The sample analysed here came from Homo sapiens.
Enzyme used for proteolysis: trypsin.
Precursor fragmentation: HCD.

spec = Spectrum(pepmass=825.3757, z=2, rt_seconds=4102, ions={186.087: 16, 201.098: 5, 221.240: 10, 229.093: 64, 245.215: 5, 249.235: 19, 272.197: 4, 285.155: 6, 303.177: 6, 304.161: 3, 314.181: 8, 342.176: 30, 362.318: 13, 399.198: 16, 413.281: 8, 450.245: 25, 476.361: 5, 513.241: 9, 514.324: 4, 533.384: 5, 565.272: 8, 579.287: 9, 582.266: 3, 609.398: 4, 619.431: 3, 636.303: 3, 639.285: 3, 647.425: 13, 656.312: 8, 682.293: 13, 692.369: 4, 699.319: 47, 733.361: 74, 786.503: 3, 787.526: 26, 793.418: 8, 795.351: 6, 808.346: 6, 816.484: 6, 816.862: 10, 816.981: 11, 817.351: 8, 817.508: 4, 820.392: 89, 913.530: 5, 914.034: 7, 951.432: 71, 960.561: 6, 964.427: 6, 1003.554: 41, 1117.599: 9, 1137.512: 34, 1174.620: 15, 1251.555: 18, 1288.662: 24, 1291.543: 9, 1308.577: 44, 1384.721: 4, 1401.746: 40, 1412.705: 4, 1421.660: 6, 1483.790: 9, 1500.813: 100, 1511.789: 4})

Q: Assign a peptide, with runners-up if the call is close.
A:
  [Carbamyl]-GQLGNWMSPADFQR (99%)

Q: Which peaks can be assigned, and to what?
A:
mz,ion
820.39,y7+
733.36,y6+
951.43,y8+
229.09,b2+
699.32,b6+
1308.58,y11+
1137.51,y9+
342.18,b3+
450.25,y3+
1251.56,y10+
399.20,b4+
682.29,b6-NH3+
816.86,prec-NH3++
1291.54,y11-NH3+
513.24,b5+
565.27,y4+
314.18,a3+
303.18,y2+
285.16,internal LGN
1421.66,y12+
201.10,a2+
636.30,y5+

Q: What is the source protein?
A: Phosphoenolpyruvate carboxykinase [GTP], mitochondrial (PCK2, Q16822), residues 129 to 142.

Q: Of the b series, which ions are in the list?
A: b2, b3, b4, b5 and b6.